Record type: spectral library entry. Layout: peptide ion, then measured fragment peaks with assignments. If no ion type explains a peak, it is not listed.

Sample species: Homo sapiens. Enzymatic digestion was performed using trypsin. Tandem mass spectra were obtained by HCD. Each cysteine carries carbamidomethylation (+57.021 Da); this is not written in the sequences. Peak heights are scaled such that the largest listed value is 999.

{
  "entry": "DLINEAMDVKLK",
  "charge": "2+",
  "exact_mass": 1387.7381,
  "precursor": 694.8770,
  "mz": [129.103,130.087,147.113,199.181,201.124,227.176,228.135,229.118,244.092,260.197,342.203,388.293,487.362,524.282,580.821,585.288,602.385,686.367,733.427,804.466,933.506,1030.526,1047.552,1160.642],
  "relInt": [241,79,198,200,813,120,180,936,118,162,232,184,182,215,304,119,132,104,246,514,308,159,999,207],
  "label": ["y1-H2O","y1-NH3","y1","internal LI-CO","a2","internal LI","internal IN","b2","internal NE","y2","b3","y3","y4","y9 2+","y10 2+","b5","y5","parent-NH3 2+","y6","y7","y8","y9-NH3","y9","y10"]
}
Certainty: 0.99

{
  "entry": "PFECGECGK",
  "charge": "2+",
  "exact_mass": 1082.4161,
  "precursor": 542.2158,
  "mz": [84.045,84.081,102.055,120.081,129.102,130.086,147.113,186.124,204.135,217.133,245.129,364.165,374.171,550.229,710.256,821.292,839.303,986.370],
  "relInt": [114,307,44,83,869,85,175,233,110,999,517,199,186,137,313,145,782,521],
  "label": ["imm. E-H2O","imm. K-NH3","imm. E","imm. F","y1-H2O","y1-NH3","y1","y2-H2O","y2","a2","b2","y3","b3","y5","y6","y7-H2O","y7","y8"]
}
Certainty: 0.90

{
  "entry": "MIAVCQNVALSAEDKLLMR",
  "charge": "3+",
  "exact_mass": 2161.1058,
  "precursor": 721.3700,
  "mz": [173.128,175.118,186.124,201.123,214.119,217.137,245.132,289.097,316.169,342.178,403.139,502.204,588.333,660.421,775.448,874.444,959.493,975.528,1062.561,1175.641,1246.677],
  "relInt": [131,153,50,185,65,999,393,169,319,44,160,60,45,149,51,145,48,170,404,282,481],
  "label": ["internal LS-CO","y1","internal NV-CO","internal LS","internal NV","a2","b2","internal CQ","b3","internal QNV","internal CQN","internal VCQN","y10 2+","y5","y6","y15 2+","y17 2+","y8","y9","y10","y11"]
}
Certainty: 0.90

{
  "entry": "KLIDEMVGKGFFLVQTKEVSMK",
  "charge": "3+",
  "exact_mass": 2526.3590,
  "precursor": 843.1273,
  "mz": [120.081,129.102,147.113,242.185,337.258,355.268,358.160,365.185,464.251,470.296,593.296,721.394,762.729,789.429,822.435,829.442,837.460,849.963,899.497,933.479,950.495,965.023,1049.561,1087.061,1143.594,1144.096,1162.653,1163.646,1200.136,1309.720],
  "relInt": [234,999,194,199,84,168,87,280,167,191,148,168,140,139,330,268,360,160,159,144,387,85,398,273,304,474,174,177,188,224],
  "label": ["imm. F","y1-H2O","y1","b2","b3-H2O","b3","internal IDE","y3","y4","b4","y5","y6","y20 3+","b14 2+","y7","b7","parent-NH3 3+","y15 2+","y16 2+","y8-NH3","y8","y17 2+","y9","y19 2+","y20 2+","y20 2+ M+1","y10","y10 M+1","y21 2+","y11"]
}
Certainty: 0.99

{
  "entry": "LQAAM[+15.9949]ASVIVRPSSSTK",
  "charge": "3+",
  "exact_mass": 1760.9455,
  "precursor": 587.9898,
  "mz": [129.102,147.113,214.155,225.123,242.149,290.117,313.188,580.836,606.311,616.355,657.870,689.870,693.391,725.392,728.911,729.411,752.400,760.910,816.428,824.940,861.481,974.570,1160.661,1231.709],
  "relInt": [185,154,61,218,605,86,119,112,65,185,75,190,163,275,410,455,58,999,74,63,80,152,72,91],
  "label": ["y1-H2O","y1","a2","b2-NH3","b2","internal AAM[+15.9949]","b3","y11 2+","y6","y12 2+","y13-CH4SO 2+","y13 2+","y14-CH4SO 2+","y14 2+","y15-CH4SO 2+","y15-CH4SO 2+ M+1","y15-NH3 2+","y15 2+","y16-NH3 2+","y16 2+","y8","y9","y11","y12"]
}
Certainty: 0.99